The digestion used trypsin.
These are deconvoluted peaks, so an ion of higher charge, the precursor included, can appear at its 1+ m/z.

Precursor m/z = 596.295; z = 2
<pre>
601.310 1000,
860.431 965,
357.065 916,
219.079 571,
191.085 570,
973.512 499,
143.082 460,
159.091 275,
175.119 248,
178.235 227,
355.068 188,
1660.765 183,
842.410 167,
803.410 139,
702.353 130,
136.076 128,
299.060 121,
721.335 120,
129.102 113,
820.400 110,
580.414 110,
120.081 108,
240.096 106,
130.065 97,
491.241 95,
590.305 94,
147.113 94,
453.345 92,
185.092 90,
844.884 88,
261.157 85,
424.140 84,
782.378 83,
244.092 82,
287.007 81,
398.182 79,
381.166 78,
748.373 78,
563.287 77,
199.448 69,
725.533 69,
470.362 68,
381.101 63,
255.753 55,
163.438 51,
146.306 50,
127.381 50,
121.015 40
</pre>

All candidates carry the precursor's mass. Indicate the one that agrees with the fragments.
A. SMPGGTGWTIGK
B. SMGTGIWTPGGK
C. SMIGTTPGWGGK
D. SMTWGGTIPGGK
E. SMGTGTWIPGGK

Candidate C, SMIGTTPGWGGK. Matched fragment ions of the b and y series: 3 for A, 4 for B, 8 for C, 4 for D and 4 for E.

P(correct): 99%
Assignments: 129.102: y1-H2O; 147.113: y1; 159.091: Imm-W; 191.085: a2; 219.079: b2; 261.157: y3; 398.182: int(PGWG); 601.310: y6; 702.353: y7; 803.410: y8; 842.410: y9-H2O; 860.431: y9; 973.512: y10